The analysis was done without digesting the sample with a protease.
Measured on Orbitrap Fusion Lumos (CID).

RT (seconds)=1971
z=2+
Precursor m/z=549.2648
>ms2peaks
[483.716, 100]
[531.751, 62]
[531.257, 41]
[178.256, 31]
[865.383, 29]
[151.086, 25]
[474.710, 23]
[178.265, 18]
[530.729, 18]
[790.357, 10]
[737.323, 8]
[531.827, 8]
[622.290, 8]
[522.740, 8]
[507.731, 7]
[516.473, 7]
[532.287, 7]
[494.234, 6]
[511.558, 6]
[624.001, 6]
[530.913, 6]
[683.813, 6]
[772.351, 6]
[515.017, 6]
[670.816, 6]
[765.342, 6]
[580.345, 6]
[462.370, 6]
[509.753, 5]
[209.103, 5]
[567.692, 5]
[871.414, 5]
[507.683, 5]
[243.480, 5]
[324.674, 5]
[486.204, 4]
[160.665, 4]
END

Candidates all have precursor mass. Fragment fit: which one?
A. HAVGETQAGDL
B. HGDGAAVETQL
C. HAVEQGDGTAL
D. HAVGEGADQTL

Candidate D. Matched b and y ion counts: 4 for A, 2 for B, 5 for C and 7 for D.

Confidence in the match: very strong, 99%
Annotation:
| m/z | ion |
|---|---|
| 209.103 | b2 |
| 474.710 | b10-H2O(2+) |
| 483.716 | b10(2+) |
| 494.234 | b5 |
| 622.290 | b7 |
| 737.323 | b8 |
| 772.351 | y8-H2O |
| 790.357 | y8 |
| 865.383 | b9 |
| 871.414 | y9-H2O |